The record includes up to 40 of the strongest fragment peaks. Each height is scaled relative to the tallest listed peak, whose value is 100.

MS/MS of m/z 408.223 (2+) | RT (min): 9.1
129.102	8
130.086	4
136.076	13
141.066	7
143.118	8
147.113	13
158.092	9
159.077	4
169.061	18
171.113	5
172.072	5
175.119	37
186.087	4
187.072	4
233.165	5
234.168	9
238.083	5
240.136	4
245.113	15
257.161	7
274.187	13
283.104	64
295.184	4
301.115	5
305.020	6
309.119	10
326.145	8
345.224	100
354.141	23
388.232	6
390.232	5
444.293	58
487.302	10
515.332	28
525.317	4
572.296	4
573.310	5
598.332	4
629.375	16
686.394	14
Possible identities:
1) EGNAVAVR, very high
Calculated mass: 814.4297 Da; Cleavages seen: 7 of 7; Source protein: Scaffold protein ILK (ILK, Q13418); Location: 10-17; Neutral mass: 814.431 Da
Interpreted peaks: y1 at 175.119 | y2 at 274.187 | y3 at 345.224 | y4 at 444.293 | y5 at 515.332 | y6 at 629.375 | y7 at 686.394 | b2 at 187.072 | b3 at 301.115 | y1-NH3 at 158.092 | y2-NH3 at 257.161 | b2-H2O at 169.061 | b3-H2O at 283.104 | b4-H2O at 354.141 | a2 at 159.077 | internal AV-CO at 143.118 | internal AV at 171.113 | internal GN at 172.072 | internal NA at 186.087

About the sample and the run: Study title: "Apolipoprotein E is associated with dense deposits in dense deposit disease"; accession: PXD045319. The biological source of the sample is Homo sapiens. The sample: material: laser-microdissected glomeruli (FFPE kidney biopsy). Digestion was done with trypsin.